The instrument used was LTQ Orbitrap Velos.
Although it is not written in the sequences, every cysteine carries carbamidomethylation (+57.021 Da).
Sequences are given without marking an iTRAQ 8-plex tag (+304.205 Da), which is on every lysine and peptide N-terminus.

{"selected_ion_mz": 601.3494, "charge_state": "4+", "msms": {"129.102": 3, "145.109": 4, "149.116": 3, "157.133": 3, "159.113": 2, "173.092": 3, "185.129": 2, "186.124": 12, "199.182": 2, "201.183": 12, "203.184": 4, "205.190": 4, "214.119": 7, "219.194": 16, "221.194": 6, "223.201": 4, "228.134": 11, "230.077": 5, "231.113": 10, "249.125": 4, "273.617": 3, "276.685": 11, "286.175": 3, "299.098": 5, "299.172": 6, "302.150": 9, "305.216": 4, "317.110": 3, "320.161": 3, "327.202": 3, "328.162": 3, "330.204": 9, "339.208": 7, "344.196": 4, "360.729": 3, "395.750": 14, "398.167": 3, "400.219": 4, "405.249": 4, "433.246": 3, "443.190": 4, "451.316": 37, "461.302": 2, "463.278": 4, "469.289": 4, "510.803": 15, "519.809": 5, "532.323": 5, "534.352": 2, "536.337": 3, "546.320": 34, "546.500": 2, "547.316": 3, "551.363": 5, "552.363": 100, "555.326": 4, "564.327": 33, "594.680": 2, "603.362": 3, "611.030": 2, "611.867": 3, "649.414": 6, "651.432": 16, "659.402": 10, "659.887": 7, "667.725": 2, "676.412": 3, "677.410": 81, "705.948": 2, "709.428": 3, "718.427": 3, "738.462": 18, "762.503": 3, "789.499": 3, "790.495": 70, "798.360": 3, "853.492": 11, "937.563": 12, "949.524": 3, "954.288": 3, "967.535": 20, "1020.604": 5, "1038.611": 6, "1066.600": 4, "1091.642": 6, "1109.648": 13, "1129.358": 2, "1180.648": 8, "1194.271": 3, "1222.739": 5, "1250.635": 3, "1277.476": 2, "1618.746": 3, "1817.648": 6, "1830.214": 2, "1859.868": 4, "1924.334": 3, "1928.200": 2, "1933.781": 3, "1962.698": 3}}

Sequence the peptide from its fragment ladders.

The precursor ion at m/z 601.3494 carries charge 4+, so its neutral mass is 2401.368 Da.

In the y series, reading runs from the C-terminus and begins at water plus a proton (19.018):
y1 451.316: +432.298 = K(+304.21)
y2 552.363: +101.047 = T
y3 651.432: +99.069 = V
y4 738.462: +87.030 = S
y5 853.492: +115.030 = D
y6 967.535: +114.043 = N
y7 1066.600: +99.065 = V
y8 1180.648: +114.048 = N
From: last y ion; to: whole peptide (MH+); difference: 1221.73 = a gap of unknown composition

Start at 1.007 (a proton) and follow the b series from the N-terminus:
b2 463.278: +462.271 = a gap that may be A + S, or G + T, after taking off the terminal +304.21 (this step gives no order)
b3 564.327: +101.049 = T
b4 677.410: +113.083 = L/I
b5 790.495: +113.085 = L/I
b6 937.563: +147.068 = F
b7 1038.611: +101.048 = T
b8 1109.648: +71.037 = A
b9 1222.739: +113.091 = L/I

Putting the steps together: [462.271 Da]TLLFTALNVNDSVTK. This is not a full sequence. Leu and Ile weigh the same, so both are written L.

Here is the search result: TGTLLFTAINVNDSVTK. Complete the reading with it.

Gap 462.271 -> [+304.2054]-TG (462.275)
The peptide's calculated mass is 2401.368 Da.

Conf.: confident
Identified fragments: 451.316 (y1), 552.363 (y2), 276.685 (y2 2+), 651.432 (y3), 738.462 (y4), 853.492 (y5), 967.535 (y6), 1066.600 (y7), 1180.648 (y8), 463.278 (b2), 564.327 (b3), 677.410 (b4), 790.495 (b5), 937.563 (b6), 1038.611 (b7), 1109.648 (b8), 1222.739 (b9), 534.352 (y2-H2O), 360.729 (y4-H2O 2+), 949.524 (y6-H2O), 546.320 (b3-H2O), 659.402 (b4-H2O), 1020.604 (b7-H2O), 1091.642 (b8-H2O), 536.337 (a3), 649.414 (a4), 762.503 (a5), 157.133 (AI-CO internal), 173.092 (TA internal), 185.129 (AI internal), 186.124 (NV-CO internal), 214.119 (NV internal), 228.134 (IN internal), 230.077 (ND internal), 231.113 (FT-H2O internal), 249.125 (FT internal), 286.175 (TAI internal), 299.098 (NDS-H2O internal), 299.172 (AIN internal), 302.150 (FTA-H2O internal), 317.110 (NDS internal), 320.161 (FTA internal), 327.202 (INV internal), 328.162 (NVN internal), 400.219 (TAIN internal), 433.246 (LFTA internal), 443.190 (NVND internal), 305.216 (cleaved tag), 547.316 (b3-H2O isotope)